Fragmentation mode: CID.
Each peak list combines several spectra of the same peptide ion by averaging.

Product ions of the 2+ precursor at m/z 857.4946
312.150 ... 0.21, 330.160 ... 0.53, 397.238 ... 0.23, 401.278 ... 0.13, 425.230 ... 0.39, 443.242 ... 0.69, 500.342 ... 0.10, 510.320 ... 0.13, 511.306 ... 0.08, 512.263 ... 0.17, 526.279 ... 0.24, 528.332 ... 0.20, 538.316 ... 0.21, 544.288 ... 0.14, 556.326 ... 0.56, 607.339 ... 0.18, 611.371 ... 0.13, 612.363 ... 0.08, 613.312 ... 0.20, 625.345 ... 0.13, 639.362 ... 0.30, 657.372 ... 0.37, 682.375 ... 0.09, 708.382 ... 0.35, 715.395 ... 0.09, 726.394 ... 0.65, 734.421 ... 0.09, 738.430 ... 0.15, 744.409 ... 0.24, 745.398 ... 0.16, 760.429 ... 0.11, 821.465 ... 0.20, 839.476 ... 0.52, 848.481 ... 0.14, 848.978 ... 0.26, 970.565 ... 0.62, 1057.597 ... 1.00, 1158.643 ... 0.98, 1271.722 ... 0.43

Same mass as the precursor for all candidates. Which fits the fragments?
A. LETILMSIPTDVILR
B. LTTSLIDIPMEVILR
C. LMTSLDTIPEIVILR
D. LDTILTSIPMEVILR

Answer: D
The number of matched b and y ions is 2 for A, 5 for B, 2 for C and 12 for D.

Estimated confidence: 99%
Peak identities:
401.28	y(3)+
500.34	y(4)+
760.43	y(6)+
970.57	y(8)+
1057.60	y(9)+
1158.64	y(10)+
1271.72	y(11)+
330.16	b(3)+
443.24	b(4)+
556.33	b(5)+
657.37	b(6)+
744.41	b(7)+
611.37	y(5)-H2O+
612.36	y(5)-NH3+
734.42	y(13)-H2O++
312.15	b(3)-H2O+
425.23	b(4)-H2O+
538.32	b(5)-H2O+
639.36	b(6)-H2O+
726.39	b(7)-H2O+
839.48	b(8)-H2O+
528.33	a(5)+
848.48	p-H2O++
848.98	p-NH3++